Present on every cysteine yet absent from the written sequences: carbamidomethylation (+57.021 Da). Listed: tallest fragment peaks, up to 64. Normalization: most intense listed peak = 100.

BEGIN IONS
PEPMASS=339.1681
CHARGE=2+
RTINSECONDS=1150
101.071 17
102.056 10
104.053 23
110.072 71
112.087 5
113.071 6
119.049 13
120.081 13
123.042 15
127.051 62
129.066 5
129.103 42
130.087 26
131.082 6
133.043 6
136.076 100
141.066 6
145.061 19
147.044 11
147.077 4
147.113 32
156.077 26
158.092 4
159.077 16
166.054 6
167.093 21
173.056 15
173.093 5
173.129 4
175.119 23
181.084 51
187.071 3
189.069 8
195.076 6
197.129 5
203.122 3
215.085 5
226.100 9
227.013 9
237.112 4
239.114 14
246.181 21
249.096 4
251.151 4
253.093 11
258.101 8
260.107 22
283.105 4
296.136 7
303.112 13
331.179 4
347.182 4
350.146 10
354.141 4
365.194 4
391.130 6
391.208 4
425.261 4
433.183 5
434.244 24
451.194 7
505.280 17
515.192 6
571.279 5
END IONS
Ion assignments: y1 (147.113), y2 (246.181), y4 (434.244), y5 (505.280), b2 (173.056), y1-H2O (129.103), y1-NH3 (130.087), b4-H2O (283.105), a2 (145.061), M immonium (104.053)
Best candidate: GDAGMVK (fairly confident)
Calculated monoisotopic mass: 676.3214 Da | Backbone bonds with an ion: 4 of 6 | Measured neutral mass: 676.322 Da

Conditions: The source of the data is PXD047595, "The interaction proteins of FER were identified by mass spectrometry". Organism of origin: Arabidopsis thaliana. Peptides were generated by digestion with trypsin. Acquisition: HCD on Q Exactive Plus.